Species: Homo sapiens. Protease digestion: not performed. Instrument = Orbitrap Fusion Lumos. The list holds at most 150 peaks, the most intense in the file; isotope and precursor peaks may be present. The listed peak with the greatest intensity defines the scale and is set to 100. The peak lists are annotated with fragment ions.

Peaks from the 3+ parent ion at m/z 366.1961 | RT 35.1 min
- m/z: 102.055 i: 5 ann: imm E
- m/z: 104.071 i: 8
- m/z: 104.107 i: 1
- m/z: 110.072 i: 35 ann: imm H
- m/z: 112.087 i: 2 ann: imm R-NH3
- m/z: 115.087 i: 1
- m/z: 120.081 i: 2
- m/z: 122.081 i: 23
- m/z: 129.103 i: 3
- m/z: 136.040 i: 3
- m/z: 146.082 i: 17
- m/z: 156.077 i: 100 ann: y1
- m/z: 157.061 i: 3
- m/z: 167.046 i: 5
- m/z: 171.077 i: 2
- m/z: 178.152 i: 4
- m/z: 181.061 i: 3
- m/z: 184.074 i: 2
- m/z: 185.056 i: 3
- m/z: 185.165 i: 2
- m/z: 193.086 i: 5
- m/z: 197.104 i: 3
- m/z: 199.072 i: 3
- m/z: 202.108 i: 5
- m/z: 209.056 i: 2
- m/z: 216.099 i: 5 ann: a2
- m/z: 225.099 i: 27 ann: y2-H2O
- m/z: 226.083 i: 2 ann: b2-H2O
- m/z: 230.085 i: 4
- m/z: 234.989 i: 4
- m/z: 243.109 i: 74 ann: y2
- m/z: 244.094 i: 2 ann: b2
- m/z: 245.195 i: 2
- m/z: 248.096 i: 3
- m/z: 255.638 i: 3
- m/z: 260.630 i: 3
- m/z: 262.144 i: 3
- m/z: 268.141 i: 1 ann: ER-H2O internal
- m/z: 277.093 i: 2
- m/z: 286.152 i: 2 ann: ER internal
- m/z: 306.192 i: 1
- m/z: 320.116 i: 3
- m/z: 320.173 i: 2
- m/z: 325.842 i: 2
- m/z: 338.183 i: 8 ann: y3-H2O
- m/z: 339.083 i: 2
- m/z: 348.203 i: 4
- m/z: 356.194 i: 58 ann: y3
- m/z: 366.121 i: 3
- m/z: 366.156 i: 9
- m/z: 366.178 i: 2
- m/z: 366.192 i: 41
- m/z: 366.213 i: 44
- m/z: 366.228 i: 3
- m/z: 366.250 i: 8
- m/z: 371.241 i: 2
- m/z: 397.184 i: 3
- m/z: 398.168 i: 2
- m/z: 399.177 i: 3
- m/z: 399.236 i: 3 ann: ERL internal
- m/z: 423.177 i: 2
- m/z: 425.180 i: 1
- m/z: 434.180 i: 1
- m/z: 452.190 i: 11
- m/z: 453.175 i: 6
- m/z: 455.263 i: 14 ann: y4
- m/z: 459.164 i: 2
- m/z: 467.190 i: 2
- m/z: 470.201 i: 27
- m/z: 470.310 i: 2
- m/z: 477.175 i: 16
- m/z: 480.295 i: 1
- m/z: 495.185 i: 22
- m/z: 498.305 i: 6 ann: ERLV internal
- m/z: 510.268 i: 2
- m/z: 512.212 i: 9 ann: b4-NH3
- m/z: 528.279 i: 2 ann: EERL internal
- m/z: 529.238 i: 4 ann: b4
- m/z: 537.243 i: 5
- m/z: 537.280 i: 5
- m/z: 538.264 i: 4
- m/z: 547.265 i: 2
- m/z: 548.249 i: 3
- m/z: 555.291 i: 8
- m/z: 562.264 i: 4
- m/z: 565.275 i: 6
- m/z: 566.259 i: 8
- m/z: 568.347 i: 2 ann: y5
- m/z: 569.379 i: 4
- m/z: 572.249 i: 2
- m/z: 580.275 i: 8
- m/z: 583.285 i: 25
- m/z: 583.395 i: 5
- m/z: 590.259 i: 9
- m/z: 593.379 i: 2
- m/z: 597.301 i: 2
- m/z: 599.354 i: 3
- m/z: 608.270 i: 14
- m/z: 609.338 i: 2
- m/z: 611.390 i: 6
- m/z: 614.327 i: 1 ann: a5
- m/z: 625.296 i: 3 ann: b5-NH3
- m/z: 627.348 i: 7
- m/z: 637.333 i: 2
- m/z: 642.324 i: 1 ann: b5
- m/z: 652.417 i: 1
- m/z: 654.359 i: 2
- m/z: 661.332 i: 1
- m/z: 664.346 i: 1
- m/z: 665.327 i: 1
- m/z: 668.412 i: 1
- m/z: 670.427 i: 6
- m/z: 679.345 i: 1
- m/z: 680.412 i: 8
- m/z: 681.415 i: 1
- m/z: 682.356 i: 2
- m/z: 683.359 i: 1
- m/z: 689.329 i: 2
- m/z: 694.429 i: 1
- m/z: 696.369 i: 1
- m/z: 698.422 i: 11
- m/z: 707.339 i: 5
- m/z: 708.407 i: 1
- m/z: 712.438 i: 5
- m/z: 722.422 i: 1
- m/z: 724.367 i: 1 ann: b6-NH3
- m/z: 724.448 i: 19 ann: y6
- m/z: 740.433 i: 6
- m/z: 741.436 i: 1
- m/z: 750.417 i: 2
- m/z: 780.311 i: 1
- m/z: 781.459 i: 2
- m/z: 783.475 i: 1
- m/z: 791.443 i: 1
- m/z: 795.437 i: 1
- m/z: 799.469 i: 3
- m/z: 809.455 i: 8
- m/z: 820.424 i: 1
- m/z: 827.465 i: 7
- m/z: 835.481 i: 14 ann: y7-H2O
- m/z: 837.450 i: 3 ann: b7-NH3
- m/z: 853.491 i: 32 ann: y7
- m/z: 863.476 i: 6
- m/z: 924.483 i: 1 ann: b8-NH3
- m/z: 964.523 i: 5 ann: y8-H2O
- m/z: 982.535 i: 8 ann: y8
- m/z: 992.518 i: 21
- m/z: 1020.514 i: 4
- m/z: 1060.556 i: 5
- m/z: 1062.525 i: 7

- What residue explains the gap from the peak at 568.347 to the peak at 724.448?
  The gap comes to 156.101. The residue that fits is arginine (R), residue mass 156.101.

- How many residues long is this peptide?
  The peptide has 9 residues.

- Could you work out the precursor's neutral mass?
  The m/z less the proton mass (1.00728), all multiplied by 3, is 1095.566 Da.

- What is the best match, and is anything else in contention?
  1. NEERLVISH (very high, 99%)

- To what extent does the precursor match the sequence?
  Computed m/z 366.1964, giving -0.7 ppm error.